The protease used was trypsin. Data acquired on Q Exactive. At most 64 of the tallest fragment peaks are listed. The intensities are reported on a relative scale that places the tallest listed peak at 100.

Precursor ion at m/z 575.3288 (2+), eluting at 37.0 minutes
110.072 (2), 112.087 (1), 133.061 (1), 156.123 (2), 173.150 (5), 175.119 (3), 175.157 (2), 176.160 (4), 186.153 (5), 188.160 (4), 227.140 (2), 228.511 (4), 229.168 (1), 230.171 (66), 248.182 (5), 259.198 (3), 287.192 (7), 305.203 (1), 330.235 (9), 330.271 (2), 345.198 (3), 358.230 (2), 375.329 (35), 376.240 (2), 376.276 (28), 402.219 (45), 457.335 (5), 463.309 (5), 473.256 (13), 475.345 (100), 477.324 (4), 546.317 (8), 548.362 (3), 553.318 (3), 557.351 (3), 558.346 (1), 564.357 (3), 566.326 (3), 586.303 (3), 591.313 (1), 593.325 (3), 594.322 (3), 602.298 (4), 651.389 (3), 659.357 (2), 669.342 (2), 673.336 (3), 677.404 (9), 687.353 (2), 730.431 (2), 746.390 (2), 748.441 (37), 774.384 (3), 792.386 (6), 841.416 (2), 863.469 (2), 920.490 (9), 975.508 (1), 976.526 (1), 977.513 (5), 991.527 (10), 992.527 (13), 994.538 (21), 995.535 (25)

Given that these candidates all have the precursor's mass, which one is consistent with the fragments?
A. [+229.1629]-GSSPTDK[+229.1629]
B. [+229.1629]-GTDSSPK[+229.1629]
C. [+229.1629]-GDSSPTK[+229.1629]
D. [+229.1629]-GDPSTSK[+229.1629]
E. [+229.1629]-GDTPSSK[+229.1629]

D, peptide [+229.1629]-GDPSTSK[+229.1629]. Compare the matched b and y ions: 5 for A, 4 for B, 8 for C, 11 for D and 8 for E.

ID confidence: 99%
Peak assignments:
- cleaved tag, 230.171
- a1, 259.198
- b1, 287.192
- y1, 376.276
- b2, 402.219
- y2, 463.309
- y3, 564.357
- precursor-H2O(2+), 566.326
- b4, 586.303
- y4, 651.389
- a5, 659.357
- b5-H2O, 669.342
- b5, 687.353
- y5-H2O, 730.431
- a6, 746.390
- y5, 748.441
- b6, 774.384
- y6, 863.469